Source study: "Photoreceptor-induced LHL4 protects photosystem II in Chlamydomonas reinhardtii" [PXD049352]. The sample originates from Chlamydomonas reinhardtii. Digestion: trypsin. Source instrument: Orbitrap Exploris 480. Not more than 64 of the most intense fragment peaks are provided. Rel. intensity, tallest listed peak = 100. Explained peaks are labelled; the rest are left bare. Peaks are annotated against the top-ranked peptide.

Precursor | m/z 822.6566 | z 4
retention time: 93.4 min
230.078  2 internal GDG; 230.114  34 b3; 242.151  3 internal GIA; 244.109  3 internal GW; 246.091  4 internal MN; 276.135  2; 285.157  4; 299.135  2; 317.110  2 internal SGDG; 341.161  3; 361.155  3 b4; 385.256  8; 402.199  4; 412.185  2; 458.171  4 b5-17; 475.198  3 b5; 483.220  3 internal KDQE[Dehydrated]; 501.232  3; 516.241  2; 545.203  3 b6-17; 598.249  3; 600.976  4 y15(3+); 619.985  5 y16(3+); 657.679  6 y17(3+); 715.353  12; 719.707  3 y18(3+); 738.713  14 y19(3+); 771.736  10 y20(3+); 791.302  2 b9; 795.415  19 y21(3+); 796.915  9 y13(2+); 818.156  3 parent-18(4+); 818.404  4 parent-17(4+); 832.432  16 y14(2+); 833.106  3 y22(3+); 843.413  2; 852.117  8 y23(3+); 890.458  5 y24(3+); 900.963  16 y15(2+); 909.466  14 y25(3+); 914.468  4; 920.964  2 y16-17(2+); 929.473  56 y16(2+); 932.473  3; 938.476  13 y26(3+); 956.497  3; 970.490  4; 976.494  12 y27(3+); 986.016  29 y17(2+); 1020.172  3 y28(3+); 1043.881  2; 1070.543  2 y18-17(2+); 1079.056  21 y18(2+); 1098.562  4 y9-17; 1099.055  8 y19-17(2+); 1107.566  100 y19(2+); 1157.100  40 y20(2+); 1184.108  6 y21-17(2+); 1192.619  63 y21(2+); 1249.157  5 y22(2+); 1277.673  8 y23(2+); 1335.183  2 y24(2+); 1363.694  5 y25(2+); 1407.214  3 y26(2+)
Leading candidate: TGAMNSGDGIAVGWLGHASFKDQE[Dehydrated]GRELFVR 35%; or TGAMNSGDGIAVGWLGHASFKDQEGRE[Dehydrated]LFVR 35%; or TGAMNSGDGIAVGWLGHASFKD[Dehydrated]QEGRELFVR 10%; or TGAMNSGDGIAVGWLGHAS[Dehydrated]FKDQEGRELFVR 5%
These differ only in where the modification sits.
Taxon: Chlamydomonas reinhardtii | Precursor neutral mass: 3286.597 Da